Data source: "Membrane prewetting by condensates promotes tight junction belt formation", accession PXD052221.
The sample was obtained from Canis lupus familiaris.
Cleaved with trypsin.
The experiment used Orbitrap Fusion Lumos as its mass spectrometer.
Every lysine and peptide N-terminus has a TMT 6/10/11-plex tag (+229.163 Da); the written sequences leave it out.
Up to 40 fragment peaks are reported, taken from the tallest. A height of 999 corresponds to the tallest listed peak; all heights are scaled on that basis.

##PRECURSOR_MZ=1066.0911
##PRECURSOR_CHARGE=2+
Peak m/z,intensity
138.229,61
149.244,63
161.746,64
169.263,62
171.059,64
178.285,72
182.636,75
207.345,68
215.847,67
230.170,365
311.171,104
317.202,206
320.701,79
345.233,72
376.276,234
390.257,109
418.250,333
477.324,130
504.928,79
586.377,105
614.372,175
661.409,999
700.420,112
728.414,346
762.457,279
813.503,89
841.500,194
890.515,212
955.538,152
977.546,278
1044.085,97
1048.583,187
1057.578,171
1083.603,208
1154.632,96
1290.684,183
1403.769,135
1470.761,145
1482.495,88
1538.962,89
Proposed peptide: STPVNLNQASGATPSTK [high]
Modified residues: only the fixed ones
Formula: C85[13C]8H157N23[15N]2O31
Calculated mass: 2130.1686 Da
Mass error: -0.5 ppm
Explained intensity: 81%
Bond coverage: 13 of 16
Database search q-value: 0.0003
Stretches of unproven order: P3-V4, G11-A12, P14-S15
Fragment matches: tag ion 230.17, int. PVN 311.17, b1 317.20, y1 376.28, a2 390.26, b2 418.25, y2 477.32, a4 586.38, b4 614.37, y4 661.41, a5 700.42, b5 728.41, y5 762.46, a6 813.50, b6 841.50, y7 890.52, b7 955.54, y8 977.55, y9 1048.58, precursor-NH3(2+) 1057.58, b8 1083.60, b9 1154.63, y11 1290.68, y12 1403.77